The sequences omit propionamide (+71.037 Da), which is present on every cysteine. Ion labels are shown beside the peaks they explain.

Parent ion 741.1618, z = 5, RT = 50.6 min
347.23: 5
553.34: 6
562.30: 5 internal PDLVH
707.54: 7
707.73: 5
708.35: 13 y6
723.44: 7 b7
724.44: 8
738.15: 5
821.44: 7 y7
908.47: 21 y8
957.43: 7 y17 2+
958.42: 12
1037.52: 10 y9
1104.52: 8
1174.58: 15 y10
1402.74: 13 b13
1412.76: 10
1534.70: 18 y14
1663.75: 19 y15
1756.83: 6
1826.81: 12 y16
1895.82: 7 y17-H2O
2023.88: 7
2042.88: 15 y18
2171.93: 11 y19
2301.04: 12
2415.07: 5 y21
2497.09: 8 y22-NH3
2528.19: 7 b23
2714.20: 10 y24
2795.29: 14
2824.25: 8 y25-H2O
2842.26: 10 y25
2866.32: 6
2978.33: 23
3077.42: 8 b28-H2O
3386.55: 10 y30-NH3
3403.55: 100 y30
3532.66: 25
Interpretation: VAKPDLVHQEAVDKEESYESSGEHESLTMESLK, almost certain, 99%
Mods: none; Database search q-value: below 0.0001; Source protein: Microtubule-associated protein 2 (MAP2, P11137); Protein positions: 1114-1146; Organism: Homo sapiens; Order taken from the database: V1-K3, P4-V7, E10-V12, S20-E23, T28-K33

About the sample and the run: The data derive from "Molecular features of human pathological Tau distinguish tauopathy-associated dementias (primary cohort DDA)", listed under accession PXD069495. The analysed material came from Homo sapiens. For digestion, trypsin was used. The peptides were measured on timsTOF Pro.